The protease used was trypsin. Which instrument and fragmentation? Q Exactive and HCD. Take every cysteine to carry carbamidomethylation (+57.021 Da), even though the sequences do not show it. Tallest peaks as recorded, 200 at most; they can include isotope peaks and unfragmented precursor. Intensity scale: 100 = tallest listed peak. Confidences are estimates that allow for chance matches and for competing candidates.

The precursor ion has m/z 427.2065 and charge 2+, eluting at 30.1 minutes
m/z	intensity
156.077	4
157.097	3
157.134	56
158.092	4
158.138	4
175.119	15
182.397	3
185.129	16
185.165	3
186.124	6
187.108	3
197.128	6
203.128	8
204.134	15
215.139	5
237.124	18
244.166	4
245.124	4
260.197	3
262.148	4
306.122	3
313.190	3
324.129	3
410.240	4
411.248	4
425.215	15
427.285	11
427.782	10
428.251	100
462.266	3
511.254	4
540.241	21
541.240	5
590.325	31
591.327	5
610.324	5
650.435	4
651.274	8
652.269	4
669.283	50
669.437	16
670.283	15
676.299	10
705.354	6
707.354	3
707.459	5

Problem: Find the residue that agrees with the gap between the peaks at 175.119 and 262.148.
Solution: The gap amounts to 87.029; the matching residue is serine (S) at residue mass 87.032.

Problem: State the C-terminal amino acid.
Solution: Arginine, R.

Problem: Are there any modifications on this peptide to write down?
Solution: No, nothing to report.

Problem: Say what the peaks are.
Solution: 175.12 = y1 | 262.15 = y2 | 425.22 = y3 | 540.24 = y4 | 669.28 = y5 | 185.13 = b2 | 158.09 = y1-NH3 | 245.12 = y2-NH3 | 651.27 = y5-H2O | 157.13 = a2 | 158.14 = a2 iso1 | 541.24 = y4 iso1 | 670.28 = y5 iso1

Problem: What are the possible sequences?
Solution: ALEDYSR (confidence 0.99)

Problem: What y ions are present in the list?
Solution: y1, y2, y3, y4 and y5.

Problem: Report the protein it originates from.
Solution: Isoprenyl transferase (uppS, O67291), residues 214 to 220.

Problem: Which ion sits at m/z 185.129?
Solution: What appears at m/z 185.129 is b2, namely the first 2 residues (AL), charge 1+.